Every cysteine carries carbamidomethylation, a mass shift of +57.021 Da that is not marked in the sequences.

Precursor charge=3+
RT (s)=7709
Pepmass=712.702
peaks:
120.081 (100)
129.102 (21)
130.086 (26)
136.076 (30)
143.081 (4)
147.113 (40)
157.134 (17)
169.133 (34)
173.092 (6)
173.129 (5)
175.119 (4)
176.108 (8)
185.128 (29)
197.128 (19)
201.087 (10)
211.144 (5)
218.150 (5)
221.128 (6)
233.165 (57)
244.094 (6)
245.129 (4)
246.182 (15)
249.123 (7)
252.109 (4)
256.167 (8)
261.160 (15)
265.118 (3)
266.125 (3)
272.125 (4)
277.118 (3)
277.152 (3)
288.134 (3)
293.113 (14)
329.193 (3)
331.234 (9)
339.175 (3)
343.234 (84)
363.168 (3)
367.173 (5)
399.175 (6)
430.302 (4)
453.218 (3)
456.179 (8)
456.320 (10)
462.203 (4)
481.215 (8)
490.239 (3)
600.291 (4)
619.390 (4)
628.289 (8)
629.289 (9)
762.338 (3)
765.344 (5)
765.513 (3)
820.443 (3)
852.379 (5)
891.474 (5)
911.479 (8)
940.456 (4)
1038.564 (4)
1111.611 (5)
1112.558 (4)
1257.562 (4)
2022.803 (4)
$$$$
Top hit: IFTGAHNFHSIYEYLPVK
Certainty: 0.90
Mods: none | Share of listed intensity explained: 71% | From protein: Peptidase T (pepT, B4EU85) | Protein positions: 374-391 | Protein's organism: Proteus mirabilis | Observed mass: 2135.084 Da
Annotated peaks: y1 147.11 | y2 246.18 | y3 343.23 | y4 456.32 | y5 619.39 | y7 911.48 | y9 1111.61 | b2 261.16 | y1-18 129.10 | y1-17 130.09 | a2 233.17 | internal-PV-28 169.13 | internal-PV 197.13 | internal-LP 211.14 | internal-FT-28 221.13 | internal-FT 249.12 | internal-HN 252.11 | internal-YE-28 265.12 | internal-GAH 266.13 | internal-YE 293.11 | internal-TGAH 367.17 | internal-HNF 399.18 | internal-YEY 456.18 | immonium F 120.08 | immonium Y 136.08

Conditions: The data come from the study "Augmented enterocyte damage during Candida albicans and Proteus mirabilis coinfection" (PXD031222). Species in the dataset: Candida albicans and Proteus mirabilis HI4320. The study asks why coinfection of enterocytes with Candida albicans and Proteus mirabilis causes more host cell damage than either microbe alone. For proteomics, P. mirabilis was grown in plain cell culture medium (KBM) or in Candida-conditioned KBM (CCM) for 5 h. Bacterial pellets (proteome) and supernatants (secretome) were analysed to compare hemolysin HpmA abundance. Experimental condition: strain: HI4320; medium: KBM cell culture medium; treatment: none (unconditioned medium); time: 5 h. Proteolysis was carried out with trypsin. The mass spectrometer was Q Exactive HF.